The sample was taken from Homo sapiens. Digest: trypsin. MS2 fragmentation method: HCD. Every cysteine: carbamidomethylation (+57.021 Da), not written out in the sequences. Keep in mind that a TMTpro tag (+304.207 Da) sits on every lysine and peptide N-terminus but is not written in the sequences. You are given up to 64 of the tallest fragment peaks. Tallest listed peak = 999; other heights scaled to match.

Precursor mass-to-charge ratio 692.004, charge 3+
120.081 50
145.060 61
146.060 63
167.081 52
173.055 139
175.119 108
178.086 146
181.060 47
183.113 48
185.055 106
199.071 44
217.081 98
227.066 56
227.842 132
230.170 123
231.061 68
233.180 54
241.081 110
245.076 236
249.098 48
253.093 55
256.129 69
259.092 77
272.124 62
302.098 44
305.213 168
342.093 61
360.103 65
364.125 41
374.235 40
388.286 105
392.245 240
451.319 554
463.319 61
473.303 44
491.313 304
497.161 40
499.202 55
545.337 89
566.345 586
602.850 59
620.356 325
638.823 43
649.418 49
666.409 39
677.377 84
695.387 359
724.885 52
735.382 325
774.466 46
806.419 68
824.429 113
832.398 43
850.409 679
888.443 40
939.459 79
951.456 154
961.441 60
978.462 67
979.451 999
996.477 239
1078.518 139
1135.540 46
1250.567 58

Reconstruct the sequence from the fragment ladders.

The precursor m/z of 692.004 at charge 3+ translates to a neutral mass of 2072.990 Da.

For the y series, read from the C-terminus and start from water plus a proton (19.018):
y1 451.319: +432.301 = K(+304.21)
y2 566.345: +115.026 = D
y3 695.387: +129.042 = E
y4 824.429: +129.042 = E
y5 939.459: +115.030 = D
y6 996.477: +57.018 = G
The last y ion falls 1077.52 short of MH+, which corresponds to a gap that this step does not resolve

b series, read from the N-terminus, beginning at a proton (1.007):
b1 392.245: +391.238 = S with the terminal +304.21
b2 491.313: +99.068 = V
b3 620.356: +129.043 = E
b4 735.382: +115.026 = D
b5 850.409: +115.027 = D
b6 979.451: +129.042 = E
b7 1078.518: +99.067 = V
b8 1135.540: +57.022 = G
b9 1250.567: +115.027 = D

Match: SVEDDEVGDEEDK, calculated mass 2072.988 Da.

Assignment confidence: confident
Ions assigned: 145.060 internal-GD-CO, 173.055 internal-GD, 217.081 internal-ED-CO, 227.066 internal-ED-H2O, 231.061 internal-DD, 241.081 internal-EE-H2O, 245.076 internal-ED, 259.092 internal-EE, 272.124 internal-VGD, 302.098 internal-GDE, 305.213 whole tag, 342.093 internal-EDD-H2O, 360.103 internal-EDD, 392.245 b1, 451.319 y1, 463.319 a2, 473.303 b2-H2O, 491.313 b2, 566.345 y2, 620.356 b3, 677.377 y3-H2O, 695.387 y3, 735.382 b4, 806.419 y4-H2O, 824.429 y4, 832.398 b5-H2O, 850.409 b5, 939.459 y5, 951.456 a6, 961.441 b6-H2O, 978.462 y6-H2O, 979.451 b6, 996.477 y6, 1078.518 b7, 1135.540 b8, 1250.567 b9